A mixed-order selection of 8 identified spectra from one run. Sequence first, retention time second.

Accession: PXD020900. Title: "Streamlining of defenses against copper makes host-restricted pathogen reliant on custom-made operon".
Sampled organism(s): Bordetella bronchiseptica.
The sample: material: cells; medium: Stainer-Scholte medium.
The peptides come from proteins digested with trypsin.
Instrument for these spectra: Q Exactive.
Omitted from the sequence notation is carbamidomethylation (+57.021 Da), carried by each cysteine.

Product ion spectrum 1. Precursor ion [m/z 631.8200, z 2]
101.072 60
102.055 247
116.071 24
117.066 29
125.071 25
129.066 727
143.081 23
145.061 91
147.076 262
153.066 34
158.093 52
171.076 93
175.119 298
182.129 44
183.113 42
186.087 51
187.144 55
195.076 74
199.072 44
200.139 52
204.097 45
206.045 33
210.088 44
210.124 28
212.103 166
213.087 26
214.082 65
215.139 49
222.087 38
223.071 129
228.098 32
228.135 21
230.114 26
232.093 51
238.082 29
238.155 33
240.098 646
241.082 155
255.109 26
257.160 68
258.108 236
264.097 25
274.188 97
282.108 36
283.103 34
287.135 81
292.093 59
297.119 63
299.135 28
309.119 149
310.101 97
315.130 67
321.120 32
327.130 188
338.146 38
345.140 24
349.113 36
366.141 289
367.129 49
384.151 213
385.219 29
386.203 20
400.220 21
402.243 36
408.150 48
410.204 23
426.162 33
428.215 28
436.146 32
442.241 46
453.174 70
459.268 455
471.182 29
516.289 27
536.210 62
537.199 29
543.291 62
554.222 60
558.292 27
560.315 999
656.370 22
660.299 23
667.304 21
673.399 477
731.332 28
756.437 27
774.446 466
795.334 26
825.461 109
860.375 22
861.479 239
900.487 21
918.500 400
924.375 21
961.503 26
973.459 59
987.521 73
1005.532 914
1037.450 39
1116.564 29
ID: EQSGSTITGQVR
Chance of being right: 0.99
Peak annotations: 175.119 y1+, 274.188 y2+, 402.243 y3+, 459.268 y4+, 560.315 y5+, 673.399 y6+, 774.446 y7+, 861.479 y8+, 918.500 y9+, 1005.532 y10+, 258.108 b2+, 345.140 b3+, 158.093 y1-NH3+, 257.160 y2-NH3+, 385.219 y3-NH3+, 442.241 y4-NH3+, 543.291 y5-NH3+, 656.370 y6-NH3+, 756.437 y7-H2O+, 900.487 y9-H2O+, 987.521 y10-H2O+, 1116.564 y11-NH3+, 558.292 y11-H2O++, 240.098 b2-H2O+, 241.082 b2-NH3+, 327.130 b3-H2O+, 384.151 b4-H2O+, 471.182 b5-H2O+, 102.055 a1+, 230.114 a2+, 117.066 internal-SG-CO, 145.061 internal-SG, 186.087 internal-GQ, 187.144 internal-TI-CO, 200.139 internal-QV-CO, 214.082 internal-SGS-H2O, 215.139 internal-TI, 228.135 internal-QV, 232.093 internal-SGS, 287.135 internal-TGQ, 386.203 internal-TGQV, 400.220 internal-ITGQ, 101.072 immonium Q
tR = 53.2 min

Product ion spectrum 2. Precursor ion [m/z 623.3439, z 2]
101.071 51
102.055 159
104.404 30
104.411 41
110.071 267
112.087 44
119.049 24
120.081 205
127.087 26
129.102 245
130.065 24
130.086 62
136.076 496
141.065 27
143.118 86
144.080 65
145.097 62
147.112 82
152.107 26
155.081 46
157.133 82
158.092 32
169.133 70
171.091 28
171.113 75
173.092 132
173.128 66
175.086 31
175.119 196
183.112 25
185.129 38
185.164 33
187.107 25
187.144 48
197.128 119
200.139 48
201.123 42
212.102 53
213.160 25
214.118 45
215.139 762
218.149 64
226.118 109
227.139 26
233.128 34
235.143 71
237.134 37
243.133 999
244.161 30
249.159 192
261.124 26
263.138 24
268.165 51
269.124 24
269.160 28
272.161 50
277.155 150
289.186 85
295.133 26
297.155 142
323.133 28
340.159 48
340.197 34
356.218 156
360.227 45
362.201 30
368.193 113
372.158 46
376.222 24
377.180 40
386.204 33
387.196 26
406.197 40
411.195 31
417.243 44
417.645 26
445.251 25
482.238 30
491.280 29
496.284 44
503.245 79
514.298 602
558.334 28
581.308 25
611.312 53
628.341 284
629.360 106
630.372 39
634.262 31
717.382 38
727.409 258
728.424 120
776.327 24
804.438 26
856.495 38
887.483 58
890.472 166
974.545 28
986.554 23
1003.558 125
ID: LELYVNPGAAAK
Chance of being right: 0.99
Peak annotations: 147.112 y1+, 218.149 y2+, 289.186 y3+, 360.227 y4+, 417.243 y5+, 514.298 y6+, 628.341 y7+, 727.409 y8+, 890.472 y9+, 1003.558 y10+, 243.133 b2+, 356.218 b3+, 129.102 y1-H2O+, 130.086 y1-NH3+, 200.139 y2-H2O+, 201.123 y2-NH3+, 272.161 y3-NH3+, 611.312 y7-NH3+, 215.139 a2+, 127.087 internal-PG-CO, 155.081 internal-PG, 212.102 internal-NP, 214.118 internal-VN, 226.118 internal-PGA, 235.143 internal-YV-CO, 249.159 internal-LY-CO, 263.138 internal-YV, 269.124 internal-NPG, 277.155 internal-LY, 297.155 internal-PGAA, 340.159 internal-NPGA, 368.193 internal-VNPG, 376.222 internal-LYV, 377.180 internal-YVN, 406.197 internal-ELY, 102.055 immonium E, 136.076 immonium Y
tR = 136.1 min

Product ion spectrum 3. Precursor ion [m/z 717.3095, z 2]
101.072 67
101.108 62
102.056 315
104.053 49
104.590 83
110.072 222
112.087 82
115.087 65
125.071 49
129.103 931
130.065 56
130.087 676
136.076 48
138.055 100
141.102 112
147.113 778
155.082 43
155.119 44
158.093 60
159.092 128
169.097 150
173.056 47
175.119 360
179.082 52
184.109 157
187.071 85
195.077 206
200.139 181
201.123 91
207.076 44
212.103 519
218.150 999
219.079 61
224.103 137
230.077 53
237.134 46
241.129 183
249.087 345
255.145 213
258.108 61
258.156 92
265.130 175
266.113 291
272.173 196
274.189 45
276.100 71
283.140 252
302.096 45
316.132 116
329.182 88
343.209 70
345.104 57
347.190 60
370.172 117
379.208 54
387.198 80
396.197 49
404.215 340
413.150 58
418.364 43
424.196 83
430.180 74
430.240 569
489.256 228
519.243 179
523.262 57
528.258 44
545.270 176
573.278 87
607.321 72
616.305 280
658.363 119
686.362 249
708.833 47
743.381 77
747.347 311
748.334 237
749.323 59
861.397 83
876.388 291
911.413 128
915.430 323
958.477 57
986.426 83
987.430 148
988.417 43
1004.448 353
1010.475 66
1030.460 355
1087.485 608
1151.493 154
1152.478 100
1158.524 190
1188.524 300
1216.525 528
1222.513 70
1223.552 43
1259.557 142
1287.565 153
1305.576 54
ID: NPAM[+15.9949]QEMADSAPR
Chance of being right: 0.99
Peak annotations: 175.119 y1+, 272.173 y2+, 343.209 y3+, 430.240 y4+, 545.270 y5+, 616.305 y6+, 747.347 y7+, 876.388 y8+, 1004.448 y9+, 1151.493 y10+, 1222.513 y11+, 212.103 b2+, 283.140 b3+, 430.180 b4+, 158.093 y1-NH3+, 987.430 y9-NH3+, 1158.524 y11-CH4SO+, 195.077 b2-NH3+, 265.130 b3-H2O+, 266.113 b3-NH3+, 413.150 b4-NH3+, 184.109 a2+, 255.145 a3+, 316.132 internal-PAM[+15.9949], 101.072 immonium Q, 102.056 immonium E, 104.053 immonium M, 112.087 immonium R-NH3
Further peaks fit a co-eluting peptide: TREWLGGDDGEAK (2+, m/z 717.34): 147.113 y1+, 218.150 y2+, 258.156 b2+, 347.190 y3+, 387.198 b3+, 404.215 y4+, 519.243 y5+, 573.278 b4+, 686.362 b5+, 743.381 b6+, 861.397 y9+, 915.430 b8+, 1030.460 b9+, 1087.485 b10+, 1216.525 b11+, 1287.565 b12+
tR = 64.2 min

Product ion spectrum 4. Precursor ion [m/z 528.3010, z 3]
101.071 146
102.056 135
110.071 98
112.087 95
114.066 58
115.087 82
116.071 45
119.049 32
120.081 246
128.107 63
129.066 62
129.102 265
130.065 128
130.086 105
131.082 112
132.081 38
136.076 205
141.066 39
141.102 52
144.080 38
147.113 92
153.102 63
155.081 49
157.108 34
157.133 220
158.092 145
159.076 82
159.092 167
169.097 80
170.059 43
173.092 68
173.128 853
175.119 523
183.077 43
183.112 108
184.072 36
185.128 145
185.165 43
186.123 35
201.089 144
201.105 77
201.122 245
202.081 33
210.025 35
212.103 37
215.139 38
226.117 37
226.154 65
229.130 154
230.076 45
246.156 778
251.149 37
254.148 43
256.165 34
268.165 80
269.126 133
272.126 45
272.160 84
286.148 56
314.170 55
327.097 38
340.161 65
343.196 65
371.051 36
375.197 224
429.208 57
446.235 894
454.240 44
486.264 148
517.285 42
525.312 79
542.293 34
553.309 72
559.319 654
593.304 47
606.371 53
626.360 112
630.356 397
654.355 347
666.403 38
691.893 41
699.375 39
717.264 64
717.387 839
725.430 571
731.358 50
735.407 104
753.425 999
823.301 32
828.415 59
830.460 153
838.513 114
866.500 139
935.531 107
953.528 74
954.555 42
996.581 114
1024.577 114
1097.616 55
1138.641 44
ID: TVERPAVISAIAEAR
Chance of being right: 0.99
Peak annotations: 175.119 y1+, 246.156 y2+, 375.197 y3+, 446.235 y4+, 559.319 y5+, 630.356 y6+, 717.387 y7+, 1097.616 y11+, 691.893 y13++, 201.122 b2+, 486.264 b4+, 654.355 b6+, 753.425 b7+, 866.500 b8+, 953.528 b9+, 1024.577 b10+, 157.108 y1-H2O+, 158.092 y1-NH3+, 229.130 y2-NH3+, 429.208 y4-NH3+, 542.293 y5-NH3+, 699.375 y7-H2O+, 183.112 b2-H2O+, 735.407 b7-H2O+, 935.531 b9-H2O+, 173.128 a2+, 626.360 a6+, 725.430 a7+, 838.513 a8+, 996.581 a10+, 131.082 internal-SA-CO, 141.066 internal-SA-H2O, 141.102 internal-PA-CO, 157.133 internal-AI-CO, 159.076 internal-SA, 169.097 internal-PA, 185.128 internal-AI, 254.148 internal-ISA-H2O, 256.165 internal-AIA, 268.165 internal-PAV, 272.126 internal-AEA, 272.160 internal-ISA, 286.148 internal-ER, 314.170 internal-IAE, 343.196 internal-SAIA, 454.240 internal-ERPA, 102.056 immonium E, 112.087 immonium R-NH3
tR = 128.3 min

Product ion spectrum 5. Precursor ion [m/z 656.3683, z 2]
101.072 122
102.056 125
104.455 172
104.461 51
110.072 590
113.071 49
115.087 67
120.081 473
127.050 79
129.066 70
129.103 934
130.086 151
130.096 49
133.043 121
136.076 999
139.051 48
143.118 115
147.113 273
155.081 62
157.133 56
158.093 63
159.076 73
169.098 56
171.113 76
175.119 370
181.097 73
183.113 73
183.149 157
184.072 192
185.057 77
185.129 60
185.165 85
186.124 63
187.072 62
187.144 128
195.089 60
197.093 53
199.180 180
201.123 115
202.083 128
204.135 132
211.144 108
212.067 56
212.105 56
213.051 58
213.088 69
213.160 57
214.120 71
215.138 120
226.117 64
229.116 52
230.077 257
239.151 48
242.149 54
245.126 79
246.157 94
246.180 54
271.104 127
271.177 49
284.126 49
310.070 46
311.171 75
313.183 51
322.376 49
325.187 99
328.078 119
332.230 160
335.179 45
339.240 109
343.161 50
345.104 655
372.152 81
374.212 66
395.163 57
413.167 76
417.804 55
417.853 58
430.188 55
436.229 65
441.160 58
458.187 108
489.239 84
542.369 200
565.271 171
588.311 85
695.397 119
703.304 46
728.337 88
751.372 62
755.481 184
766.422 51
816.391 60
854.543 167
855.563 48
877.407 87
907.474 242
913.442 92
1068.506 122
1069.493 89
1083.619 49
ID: DNDLVVNPIKGK
Chance of being right: 0.99
Peak annotations: 147.113 y1+, 204.135 y2+, 332.230 y3+, 542.369 y5+, 755.481 y7+, 854.543 y8+, 230.077 b2+, 345.104 b3+, 458.187 b4+, 129.103 y1-H2O+, 130.086 y1-NH3+, 186.124 y2-H2O+, 212.067 b2-H2O+, 213.051 b2-NH3+, 328.078 b3-NH3+, 441.160 b4-NH3+, 202.083 a2+, 311.171 internal-VNP, 325.187 internal-NPI, 339.240 internal-PIK, 343.161 internal-NDL
tR = 106.2 min

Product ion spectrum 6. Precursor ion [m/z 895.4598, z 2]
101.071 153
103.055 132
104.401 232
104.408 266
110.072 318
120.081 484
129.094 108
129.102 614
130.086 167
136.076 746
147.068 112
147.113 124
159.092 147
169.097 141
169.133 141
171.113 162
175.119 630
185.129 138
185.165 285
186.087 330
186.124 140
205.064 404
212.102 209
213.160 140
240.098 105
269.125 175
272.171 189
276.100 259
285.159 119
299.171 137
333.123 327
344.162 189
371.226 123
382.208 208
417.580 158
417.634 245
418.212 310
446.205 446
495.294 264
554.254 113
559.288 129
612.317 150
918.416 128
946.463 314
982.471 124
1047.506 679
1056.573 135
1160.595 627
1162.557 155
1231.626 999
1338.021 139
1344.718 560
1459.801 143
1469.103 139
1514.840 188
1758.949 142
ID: M[+15.9949]GAGLIAITGNAESELAR
Chance of being right: 0.99
Peak annotations: 175.119 y1+, 946.463 y9+, 1047.506 y10+, 1160.595 y11+, 1231.626 y12+, 1344.718 y13+, 1514.840 y15+, 205.064 b2+, 276.100 b3+, 333.123 b4+, 446.205 b5+, 559.288 b6+, 212.102 b3-CH4SO+, 269.125 b4-CH4SO+, 382.208 b5-CH4SO+, 495.294 b6-CH4SO+, 612.317 b7-H2O+, 418.212 a5+, 186.087 internal-GAG, 299.171 internal-GAGL
tR = 180.2 min

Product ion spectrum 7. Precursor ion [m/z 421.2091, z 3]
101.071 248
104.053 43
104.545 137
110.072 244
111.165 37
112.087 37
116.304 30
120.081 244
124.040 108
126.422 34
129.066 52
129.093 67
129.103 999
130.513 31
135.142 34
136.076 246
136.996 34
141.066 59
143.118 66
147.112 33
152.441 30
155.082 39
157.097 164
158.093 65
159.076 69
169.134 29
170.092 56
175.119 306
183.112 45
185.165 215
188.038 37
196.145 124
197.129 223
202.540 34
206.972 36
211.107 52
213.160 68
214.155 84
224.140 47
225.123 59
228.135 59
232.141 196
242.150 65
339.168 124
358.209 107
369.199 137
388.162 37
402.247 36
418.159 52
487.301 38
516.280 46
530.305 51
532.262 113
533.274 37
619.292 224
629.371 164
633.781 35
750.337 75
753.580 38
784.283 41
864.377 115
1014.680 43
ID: GVQLNMSYHGR
Chance of being right: 0.99
Peak annotations: 175.119 y1+, 232.141 y2+, 369.199 y3+, 532.262 y4+, 619.292 y5+, 750.337 y6+, 864.377 y7+, 157.097 b2+, 158.093 y1-NH3+, 129.103 a2+, 214.155 internal-QL-CO, 228.135 internal-VQ, 242.150 internal-QL, 388.162 internal-SYH, 101.071 immonium Q, 104.053 immonium M, 110.072 immonium H, 112.087 immonium R-NH3, 136.076 immonium Y
tR = 76.8 min

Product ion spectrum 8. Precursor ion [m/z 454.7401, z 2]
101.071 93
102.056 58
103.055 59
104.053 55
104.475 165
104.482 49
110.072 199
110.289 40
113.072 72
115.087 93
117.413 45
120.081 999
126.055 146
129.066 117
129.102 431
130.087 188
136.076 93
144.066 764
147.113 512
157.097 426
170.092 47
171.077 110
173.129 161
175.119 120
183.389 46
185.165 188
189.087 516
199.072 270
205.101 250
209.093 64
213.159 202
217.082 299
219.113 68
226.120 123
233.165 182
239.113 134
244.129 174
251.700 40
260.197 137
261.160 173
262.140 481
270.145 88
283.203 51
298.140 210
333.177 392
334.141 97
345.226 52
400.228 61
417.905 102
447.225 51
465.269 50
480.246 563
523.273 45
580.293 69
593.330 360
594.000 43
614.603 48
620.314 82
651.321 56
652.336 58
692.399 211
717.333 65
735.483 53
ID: DTVIFADK
Chance of being right: 0.99
Peak annotations: 147.113 y1+, 262.140 y2+, 333.177 y3+, 480.246 y4+, 593.330 y5+, 692.399 y6+, 217.082 b2+, 129.102 y1-H2O+, 130.087 y1-NH3+, 244.129 y2-H2O+, 199.072 b2-H2O+, 298.140 b3-H2O+, 189.087 a2+, 185.165 internal-VI-CO, 213.159 internal-VI, 219.113 internal-FA, 233.165 internal-IF-CO, 261.160 internal-IF, 334.141 internal-FAD, 447.225 internal-IFAD, 120.081 immonium F
tR = 102.2 min